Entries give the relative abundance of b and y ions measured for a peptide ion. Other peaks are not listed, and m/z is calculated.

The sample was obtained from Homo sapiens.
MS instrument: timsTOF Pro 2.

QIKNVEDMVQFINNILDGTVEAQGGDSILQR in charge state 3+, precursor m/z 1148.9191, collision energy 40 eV
416.262 328 y3+
616.378 224 y5+
788.426 149 y7+
845.448 149 y8+
886.463 910 y17++
1044.543 999 y10+
1057.535 149 b9+
1087.052 179 b19++
1272.654 164 y12+
1300.655 850 b23++
1332.662 313 b11+
1430.723 373 y14+
1431.701 149 y26++
1515.248 641 b28++
1545.750 358 y15+

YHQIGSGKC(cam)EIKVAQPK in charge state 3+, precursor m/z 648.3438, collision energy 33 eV
244.166 135 y2+
301.130 677 b2+
372.224 375 y3+
392.258 833 y7++
429.188 104 b3+
536.795 614 y9++
542.272 999 b4+
542.330 531 y5+
580.761 114 b10++
599.294 343 b5+
600.842 260 y10++
670.425 479 y6+
686.326 281 b6+
701.380 406 y13++
743.347 208 b7+
750.885 635 b13++
757.922 219 y14++
783.509 323 y7+
821.951 541 y15++
912.551 260 y8+
1072.582 552 y9+
1401.752 114 y13+

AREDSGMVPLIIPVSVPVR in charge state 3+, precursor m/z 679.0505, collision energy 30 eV
357.188 229 b3+
371.240 531 y3+
377.235 489 y7++
423.692 125 b8++
433.777 270 y8++
470.309 718 y4+
472.215 270 b4+
472.219 728 b9++
528.761 728 b10++
557.341 999 y5+
585.303 749 b11++
595.387 323 y11++
616.269 458 b6+
644.921 250 y12++
656.409 395 y6+
747.309 135 b7+
753.462 905 y7+
846.377 479 b8+
866.546 229 y8+
979.630 479 y9+
1056.514 520 b10+
1169.598 572 b11+
1189.767 104 y11+
1282.682 104 b12+

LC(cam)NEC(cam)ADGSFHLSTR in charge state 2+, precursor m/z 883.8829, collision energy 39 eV
274.122 682 b2+
363.199 536 y3+
388.165 695 b3+
476.283 621 y4+
517.208 122 b4+
613.342 999 y5+
748.275 548 b6+
760.410 280 y6+
847.442 439 y7+
863.302 463 b7+
904.464 122 y8+
1007.356 317 b9+
1019.490 134 y9+
1090.528 317 y10+
1154.424 305 b10+
1250.558 487 y11+
1379.601 256 y12+
1404.567 292 b12+
1491.599 487 b13+
1493.644 487 y13+

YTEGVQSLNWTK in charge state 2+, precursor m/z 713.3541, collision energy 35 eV
265.118 999 b2+
394.161 377 b3+
434.240 224 y3+
451.182 826 b4+
548.283 418 y4+
550.251 235 b5+
661.367 255 y5+
748.399 816 y6+
765.341 438 b7+
876.457 591 y7+
975.526 377 y8+
1032.547 540 y9+
1161.590 438 y10+
1262.638 255 y11+

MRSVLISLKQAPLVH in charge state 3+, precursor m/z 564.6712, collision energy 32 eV
465.282 128 y4+
474.249 244 b4+
536.319 298 y5+
578.847 563 b10++
587.333 372 b5+
614.366 330 b11++
664.378 383 y6+
700.417 106 b6+
787.449 234 b7+
900.534 999 b8+
992.589 234 y9+

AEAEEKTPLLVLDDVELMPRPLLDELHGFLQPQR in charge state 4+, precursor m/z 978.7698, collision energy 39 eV
491.764 500 y8++
528.289 143 y4+
530.209 400 b5+
759.352 143 b7+
762.893 999 b14++
845.463 371 y7+
982.522 657 y8+
1309.673 514 y22++
1366.215 143 y23++
1409.233 657 b25++
1409.752 143 b13+
1465.775 314 b26++